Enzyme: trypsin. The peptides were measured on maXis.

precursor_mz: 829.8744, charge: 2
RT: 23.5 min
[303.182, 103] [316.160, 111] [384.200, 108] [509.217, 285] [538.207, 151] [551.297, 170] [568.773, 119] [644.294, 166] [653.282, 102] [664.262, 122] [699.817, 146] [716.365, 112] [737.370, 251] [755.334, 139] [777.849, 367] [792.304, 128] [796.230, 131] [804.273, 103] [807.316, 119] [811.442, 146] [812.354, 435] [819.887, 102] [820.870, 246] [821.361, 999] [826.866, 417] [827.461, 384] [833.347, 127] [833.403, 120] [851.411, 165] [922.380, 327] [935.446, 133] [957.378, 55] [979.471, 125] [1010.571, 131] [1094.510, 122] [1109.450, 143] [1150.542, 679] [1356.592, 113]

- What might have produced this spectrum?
  NQEHGNQNWTFQR - secure

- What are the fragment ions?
  303.182 (y2), 509.217 (b4), 551.297 (y4), 644.294 (y10(2+)), 699.817 (y11-H2O(2+)), 737.370 (y5), 820.870 (prec-H2O(2+)), 821.361 (prec-NH3(2+)), 833.403 (y6-H2O), 851.411 (y6), 922.380 (b8), 979.471 (y7), 1150.542 (y9), 1356.592 (b11)

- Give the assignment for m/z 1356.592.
  The ion b11 gives the peak at m/z 1356.592; it corresponds to the first 11 residues (NQEHGNQNWTF), charge 1+.

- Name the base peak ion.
  The ion prec-NH3(2+) accounts for m/z 821.361: the whole peptide after loss of ammonia.

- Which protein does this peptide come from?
  La-related protein 1C (LARP1C, Q94K80), residues 279 to 291 (other genes whose proteins hold it: 1).